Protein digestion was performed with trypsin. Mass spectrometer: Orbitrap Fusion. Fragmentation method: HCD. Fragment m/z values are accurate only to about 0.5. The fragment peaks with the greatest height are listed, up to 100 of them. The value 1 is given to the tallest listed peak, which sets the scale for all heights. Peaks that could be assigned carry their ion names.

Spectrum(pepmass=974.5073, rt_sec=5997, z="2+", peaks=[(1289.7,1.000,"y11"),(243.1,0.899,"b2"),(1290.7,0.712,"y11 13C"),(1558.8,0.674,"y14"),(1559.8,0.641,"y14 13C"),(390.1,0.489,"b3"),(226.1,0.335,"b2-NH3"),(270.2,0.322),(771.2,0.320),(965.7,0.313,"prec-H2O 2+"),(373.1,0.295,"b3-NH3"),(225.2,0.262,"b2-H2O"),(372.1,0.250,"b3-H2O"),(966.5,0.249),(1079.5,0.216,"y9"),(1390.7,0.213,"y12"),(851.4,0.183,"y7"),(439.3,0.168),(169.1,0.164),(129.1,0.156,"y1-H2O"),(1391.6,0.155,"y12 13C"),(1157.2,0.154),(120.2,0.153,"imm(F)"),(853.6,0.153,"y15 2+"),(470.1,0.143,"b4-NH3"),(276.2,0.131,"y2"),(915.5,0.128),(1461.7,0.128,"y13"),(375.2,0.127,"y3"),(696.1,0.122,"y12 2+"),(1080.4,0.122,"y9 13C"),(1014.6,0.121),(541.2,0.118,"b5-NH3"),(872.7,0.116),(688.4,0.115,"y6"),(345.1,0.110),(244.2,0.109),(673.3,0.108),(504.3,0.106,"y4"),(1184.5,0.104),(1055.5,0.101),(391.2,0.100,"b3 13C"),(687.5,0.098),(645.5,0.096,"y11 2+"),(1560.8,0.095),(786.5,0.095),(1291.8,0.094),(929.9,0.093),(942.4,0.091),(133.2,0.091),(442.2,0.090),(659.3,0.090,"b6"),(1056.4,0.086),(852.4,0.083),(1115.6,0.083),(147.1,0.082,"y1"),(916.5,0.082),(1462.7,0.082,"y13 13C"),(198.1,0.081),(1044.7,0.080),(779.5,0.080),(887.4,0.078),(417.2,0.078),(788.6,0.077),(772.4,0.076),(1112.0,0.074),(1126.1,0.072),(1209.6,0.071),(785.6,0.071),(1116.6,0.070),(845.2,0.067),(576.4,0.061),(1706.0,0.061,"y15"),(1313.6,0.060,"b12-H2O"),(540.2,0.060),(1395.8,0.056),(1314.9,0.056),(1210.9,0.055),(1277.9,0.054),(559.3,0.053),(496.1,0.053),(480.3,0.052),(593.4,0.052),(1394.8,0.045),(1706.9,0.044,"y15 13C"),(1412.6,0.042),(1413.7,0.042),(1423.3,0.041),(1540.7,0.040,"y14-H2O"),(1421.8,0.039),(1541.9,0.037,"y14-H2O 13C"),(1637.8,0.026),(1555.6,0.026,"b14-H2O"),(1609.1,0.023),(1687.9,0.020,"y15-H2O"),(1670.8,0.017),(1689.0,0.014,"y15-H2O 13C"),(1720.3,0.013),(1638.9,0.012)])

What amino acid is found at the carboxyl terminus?
Lysine, symbol K.

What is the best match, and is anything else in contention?
QNFPATPLLDYALEVEK (0.99)

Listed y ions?
y1, y2, y3, y4, y6, y7, y9, y11, y12, y13, y14 and y15.